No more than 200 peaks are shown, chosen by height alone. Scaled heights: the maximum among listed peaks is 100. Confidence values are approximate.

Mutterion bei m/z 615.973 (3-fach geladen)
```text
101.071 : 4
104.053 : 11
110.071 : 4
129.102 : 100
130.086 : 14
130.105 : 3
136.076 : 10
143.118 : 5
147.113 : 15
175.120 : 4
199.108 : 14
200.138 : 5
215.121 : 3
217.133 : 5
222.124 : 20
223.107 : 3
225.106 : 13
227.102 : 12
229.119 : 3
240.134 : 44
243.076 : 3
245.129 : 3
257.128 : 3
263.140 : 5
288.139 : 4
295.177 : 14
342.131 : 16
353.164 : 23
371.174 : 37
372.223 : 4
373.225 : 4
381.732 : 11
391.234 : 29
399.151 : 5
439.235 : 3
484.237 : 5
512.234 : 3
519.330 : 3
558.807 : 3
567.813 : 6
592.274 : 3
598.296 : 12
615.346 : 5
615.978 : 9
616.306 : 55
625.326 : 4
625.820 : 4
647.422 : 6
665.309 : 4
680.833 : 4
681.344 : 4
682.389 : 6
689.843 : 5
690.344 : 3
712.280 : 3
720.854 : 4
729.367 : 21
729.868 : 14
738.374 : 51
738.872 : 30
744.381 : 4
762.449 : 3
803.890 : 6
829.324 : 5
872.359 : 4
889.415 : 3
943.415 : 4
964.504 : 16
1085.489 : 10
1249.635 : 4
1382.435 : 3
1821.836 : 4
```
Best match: (-17.03)-QKMPEDGLSDDKKPFK, firm
Mods: cyclisation to pyroglutamate on the N-terminus
Formula: C81H128N20O27S
Theoretical neutral mass: 1844.8979 Da
Explained intensity: 72%
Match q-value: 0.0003
Source protein: Caldesmon (CALD1, Q05682)
Residues: 620-635
Species: Homo sapiens
Observed mass: 1844.897 Da
Order taken from the database: Q1-K2, G7-L8, P14-F15
Fragment matches:
147.113,y1 +K
391.234,y3 +PF
519.330,y4 +K
647.422,y5 +K
762.449,y6 +D
381.732,y6++
439.235,y7++ +D
964.504,y8 +S
567.813,y10++ +GL
1249.635,y11 +D
625.326,y11++
689.843,y12++ +E
738.374,y13++ +P
803.890,y14++ +M
240.134,b2 +(-17.03)-QK
371.174,b3 +M
129.102,y1-H2O
130.086,y1-NH3
373.225,y3-H2O
558.807,y10-H2O++
680.833,y12-H2O++
681.344,y12-NH3++
729.367,y13-H2O++
222.124,b2-H2O
223.107,b2-NH3
353.164,b3-H2O
199.108,int(PE-CO)
217.133,int(PF-CO)
227.102,int(PE)
245.129,int(PF)
342.131,int(PED)
372.223,int(DKK)
399.151,int(PEDG)
512.234,int(PEDGL)
101.071,imm(Q)
104.053,imm(M)
130.105,y1-H2O iso1
690.344,y12++ iso1
729.868,y13-H2O++ iso1
738.872,y13++ iso1

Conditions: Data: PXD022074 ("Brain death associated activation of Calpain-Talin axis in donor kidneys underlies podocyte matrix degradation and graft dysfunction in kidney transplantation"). Biological source: Homo sapiens. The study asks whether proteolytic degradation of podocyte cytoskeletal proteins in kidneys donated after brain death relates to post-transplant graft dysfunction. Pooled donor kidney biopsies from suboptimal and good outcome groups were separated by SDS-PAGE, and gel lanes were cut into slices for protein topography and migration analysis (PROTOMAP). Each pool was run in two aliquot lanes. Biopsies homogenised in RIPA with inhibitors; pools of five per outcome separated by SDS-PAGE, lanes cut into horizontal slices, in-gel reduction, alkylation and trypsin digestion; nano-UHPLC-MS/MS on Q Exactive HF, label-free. Sample details: run type: fraction series; material: kidney cortex biopsy, pooled; fraction: gel slice 10. The protease here was trypsin. The experiment used Q Exactive HF as its mass spectrometer.